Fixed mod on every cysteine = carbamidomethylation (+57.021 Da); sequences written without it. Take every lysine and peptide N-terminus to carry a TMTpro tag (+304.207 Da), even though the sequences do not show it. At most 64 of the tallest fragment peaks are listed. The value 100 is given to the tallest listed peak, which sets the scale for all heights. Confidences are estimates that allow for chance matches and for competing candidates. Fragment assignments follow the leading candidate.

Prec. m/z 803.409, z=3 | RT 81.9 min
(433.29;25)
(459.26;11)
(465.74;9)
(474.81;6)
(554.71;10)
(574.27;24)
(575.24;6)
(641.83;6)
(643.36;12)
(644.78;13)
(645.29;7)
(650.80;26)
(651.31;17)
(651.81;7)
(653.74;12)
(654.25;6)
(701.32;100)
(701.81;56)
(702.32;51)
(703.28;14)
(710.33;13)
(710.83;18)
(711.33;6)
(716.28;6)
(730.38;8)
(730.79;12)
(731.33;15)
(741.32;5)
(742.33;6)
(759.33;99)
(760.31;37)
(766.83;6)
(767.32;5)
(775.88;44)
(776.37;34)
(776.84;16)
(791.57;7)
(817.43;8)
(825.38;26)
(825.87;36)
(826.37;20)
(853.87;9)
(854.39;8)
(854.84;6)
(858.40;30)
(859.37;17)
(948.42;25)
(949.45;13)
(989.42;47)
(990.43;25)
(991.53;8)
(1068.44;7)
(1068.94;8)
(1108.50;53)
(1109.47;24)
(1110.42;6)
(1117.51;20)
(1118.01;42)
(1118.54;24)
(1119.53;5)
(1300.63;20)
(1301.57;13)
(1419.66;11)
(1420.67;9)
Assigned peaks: b10-H2O 2+ (701.32); y7 (759.33); b7 (1108.50); y6 (702.32); y9 (989.42); b11 2+ (775.88); b18 2+ (1118.01); y7 13C (760.31); b12 2+ (825.87); y8 (858.40); y12 2+ (650.80); b6 (948.42); b1 (433.29); y9 13C (990.43); y5 (574.27); b7 13C (1109.47); y12 (1300.63); b10 2+ (710.83); y8 13C (859.37); y13 2+ (731.33); y6 13C (703.28); b9-H2O 2+ (644.78); y12 13C (1301.57); b6 13C (949.45); b3 (643.36); b9 2+ (653.74); y4 (459.26); b10 (1419.66); b7 2+ (554.71); b10 13C (1420.67); b13 2+ (853.87); b4 (730.38); b5 (817.43); b17 2+ (1068.44); y12-H2O 2+ (641.83); y5 13C (575.24); b11-H2O 2+ (766.83); b6 2+ (474.81); y7-NH3 (742.33); y7-H2O (741.32)
Sequence: QPLSSMCPTIMVGQDGQVR
Match probability: 0.99
Elemental formula: C94[13C]7H171N27[15N]2O32S3
Explained intensity: 74%
Cleavages seen: 15 of 18
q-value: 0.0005
Stretches of unproven order: P2-L3, P8-T9, G16-Q17

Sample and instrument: Origin (species): Macaca mulatta. Experimental condition: run type: fraction series; material: seminal fluid; mixed conditions: pre-THC, moderate THC, heavy THC and post-discontinuation samples plus pooled reference. Protein digestion was performed with trypsin. What were the spectra measured on? Orbitrap Fusion. Fragment m/z values are accurate only to about 0.5.